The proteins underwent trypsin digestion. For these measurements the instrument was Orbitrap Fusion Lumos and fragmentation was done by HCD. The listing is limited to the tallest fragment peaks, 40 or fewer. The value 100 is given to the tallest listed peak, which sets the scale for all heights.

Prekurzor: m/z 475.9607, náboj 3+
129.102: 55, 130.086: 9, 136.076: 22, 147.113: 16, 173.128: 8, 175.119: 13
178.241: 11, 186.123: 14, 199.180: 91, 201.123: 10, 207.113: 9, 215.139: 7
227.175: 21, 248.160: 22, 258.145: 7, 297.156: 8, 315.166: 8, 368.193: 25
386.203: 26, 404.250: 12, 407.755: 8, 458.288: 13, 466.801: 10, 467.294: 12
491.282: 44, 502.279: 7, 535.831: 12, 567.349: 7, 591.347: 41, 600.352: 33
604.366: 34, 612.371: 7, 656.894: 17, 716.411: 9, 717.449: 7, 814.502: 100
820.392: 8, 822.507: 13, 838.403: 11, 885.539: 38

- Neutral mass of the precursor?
  1424.860 Da, calculated as (m/z − 1.00728) × 3.

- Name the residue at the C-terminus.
  K, lysine.

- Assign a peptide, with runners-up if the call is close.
  LIEGKAPIISGVTK
Posterior probability: 99%

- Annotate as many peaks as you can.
  y8 814.502
a2 199.180
y1-H2O 129.102
y5 491.282
y12-H2O++ 591.347
y9 885.539
y6 604.366
y12++ 600.352
int. EGKA 386.203
y2 248.160
b2 227.175
y13++ 656.894
y1 147.113
int. GK 186.123
b8 822.507
y4 404.250
y11++ 535.831
int. IS 201.123
y1-NH3 130.086
int. EGK-H2O 297.156
int. EGK 315.166
int. IS-CO 173.128
y8++ 407.755
b6 612.371
int. PIISGV 567.349
int. ISG 258.145
y7 717.449

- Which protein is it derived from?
  Tubulin polymerization-promoting protein (TPPP, O94811), residues 143 to 156.

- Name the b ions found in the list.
  b2, b6 and b8.

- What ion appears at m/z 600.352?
  That's y12++ at m/z 600.352, in other words the last 12 residues (EGKAPIISGVTK), charge 2+.